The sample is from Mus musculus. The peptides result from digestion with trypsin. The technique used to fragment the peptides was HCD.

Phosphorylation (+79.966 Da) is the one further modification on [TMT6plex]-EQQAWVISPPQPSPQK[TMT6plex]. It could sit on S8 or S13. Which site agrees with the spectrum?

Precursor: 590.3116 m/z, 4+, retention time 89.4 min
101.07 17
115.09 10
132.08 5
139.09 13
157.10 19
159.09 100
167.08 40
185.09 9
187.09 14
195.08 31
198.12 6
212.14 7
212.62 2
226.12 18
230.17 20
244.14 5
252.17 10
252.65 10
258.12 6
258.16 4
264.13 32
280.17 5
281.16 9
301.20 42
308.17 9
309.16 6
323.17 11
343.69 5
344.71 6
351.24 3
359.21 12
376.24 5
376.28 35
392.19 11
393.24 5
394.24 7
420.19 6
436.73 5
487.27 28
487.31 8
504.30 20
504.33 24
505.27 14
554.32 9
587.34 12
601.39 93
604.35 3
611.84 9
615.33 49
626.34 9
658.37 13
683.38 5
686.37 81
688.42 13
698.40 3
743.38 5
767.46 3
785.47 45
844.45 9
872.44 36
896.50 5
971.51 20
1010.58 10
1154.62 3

The site is S8: [TMT6plex]-EQQAWVIS[Phospho]PPQPSPQK[TMT6plex]. With the modification on S8 there is a fit to y4 at 688.42, y5 at 785.47 and y7 at 1010.58; with it on S13 there is not.

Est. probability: 99%
Identified fragments:
Q immonium 101.07
internal-PS-CO 157.10
W immonium 159.09
internal-PS-H2O 167.08
internal-PS 185.09
internal-PQ-CO 198.12
internal-PQ 226.12
intact tag 230.17
internal-AW 258.12
y3²⁺ 301.20
internal-PPQ 323.17
y4²⁺ 344.71
b1 359.21
y1 376.28
y5²⁺ 393.24
b2 487.27
y2-NH3 487.31
y2 504.33
y8²⁺ 554.32
a3 587.34
y3 601.39
b3 615.33
a4 658.37
b4 686.37
y4 688.42
y5-H2O 767.46
y5 785.47
a5 844.45
b5 872.44
y6-NH3 896.50
b6 971.51
y7 1010.58